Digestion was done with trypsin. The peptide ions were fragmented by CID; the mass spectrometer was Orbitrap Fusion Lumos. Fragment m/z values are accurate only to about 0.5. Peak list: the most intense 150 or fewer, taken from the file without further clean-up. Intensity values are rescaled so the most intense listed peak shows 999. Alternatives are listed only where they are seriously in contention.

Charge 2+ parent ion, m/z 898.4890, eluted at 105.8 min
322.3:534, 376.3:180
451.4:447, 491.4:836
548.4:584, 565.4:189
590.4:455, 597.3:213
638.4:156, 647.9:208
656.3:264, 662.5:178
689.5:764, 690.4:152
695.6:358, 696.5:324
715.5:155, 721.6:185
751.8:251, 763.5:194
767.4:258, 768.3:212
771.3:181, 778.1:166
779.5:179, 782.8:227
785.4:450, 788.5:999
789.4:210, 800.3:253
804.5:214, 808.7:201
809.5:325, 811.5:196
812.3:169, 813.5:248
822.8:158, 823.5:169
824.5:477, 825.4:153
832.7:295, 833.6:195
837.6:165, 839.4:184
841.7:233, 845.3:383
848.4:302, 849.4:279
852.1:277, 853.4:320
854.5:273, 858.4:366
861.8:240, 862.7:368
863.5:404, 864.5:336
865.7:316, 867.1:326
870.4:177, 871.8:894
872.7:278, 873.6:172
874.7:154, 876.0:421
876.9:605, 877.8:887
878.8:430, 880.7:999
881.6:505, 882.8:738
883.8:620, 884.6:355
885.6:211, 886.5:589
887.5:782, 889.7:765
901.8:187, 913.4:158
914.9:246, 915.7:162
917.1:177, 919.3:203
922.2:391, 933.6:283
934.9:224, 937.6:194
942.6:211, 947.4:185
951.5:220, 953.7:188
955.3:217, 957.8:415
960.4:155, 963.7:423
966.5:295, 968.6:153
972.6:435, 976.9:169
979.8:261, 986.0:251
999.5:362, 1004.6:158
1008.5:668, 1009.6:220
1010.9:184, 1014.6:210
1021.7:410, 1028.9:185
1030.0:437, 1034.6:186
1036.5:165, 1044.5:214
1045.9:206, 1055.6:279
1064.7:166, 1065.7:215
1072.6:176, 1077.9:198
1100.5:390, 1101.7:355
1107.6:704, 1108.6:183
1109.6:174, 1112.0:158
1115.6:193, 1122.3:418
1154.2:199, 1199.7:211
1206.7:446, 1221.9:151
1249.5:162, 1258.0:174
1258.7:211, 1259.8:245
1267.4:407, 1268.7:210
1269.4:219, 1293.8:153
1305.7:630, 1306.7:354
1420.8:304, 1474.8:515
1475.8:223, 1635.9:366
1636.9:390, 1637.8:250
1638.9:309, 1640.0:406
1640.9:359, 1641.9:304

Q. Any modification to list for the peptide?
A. Yep: a TMTpro tag on the N-terminus and carbamidomethylation on C11.

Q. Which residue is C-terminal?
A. The residue is arginine (R).

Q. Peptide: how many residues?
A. Peptide length = 14 residues.

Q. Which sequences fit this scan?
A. [TMTpro]-ADVVVLAGAVC[Carbamidomethyl]DFR
Posterior probability: 0.99

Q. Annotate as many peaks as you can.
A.
322.3 y2
376.3 b1
491.4 b2
590.4 b3
597.3 y4
689.5 b4
690.4 b4 13C
767.4 y6
788.5 b5
789.4 b5 13C
824.5 y7
825.4 y7 13C
889.7 precursor-H2O 2+
972.6 b7
1008.5 y9
1009.6 y9 13C
1107.6 y10
1108.6 y10 13C
1199.7 b10
1206.7 y11
1305.7 y12
1306.7 y12 13C
1420.8 y13
1474.8 b12
1475.8 b12 13C

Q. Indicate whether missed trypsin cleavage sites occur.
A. Missed sites: 0.

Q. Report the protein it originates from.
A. 2-hydroxyacyl-CoA lyase 2 (Ilvbl, A6K931), residues 384 to 397.

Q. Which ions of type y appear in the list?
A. y2, y4, y6, y7, y9, y10, y11, y12 and y13.

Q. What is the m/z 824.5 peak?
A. The annotation at m/z 824.5 is y7, which stands for the last 7 residues (GAVCDFR), charge 1+.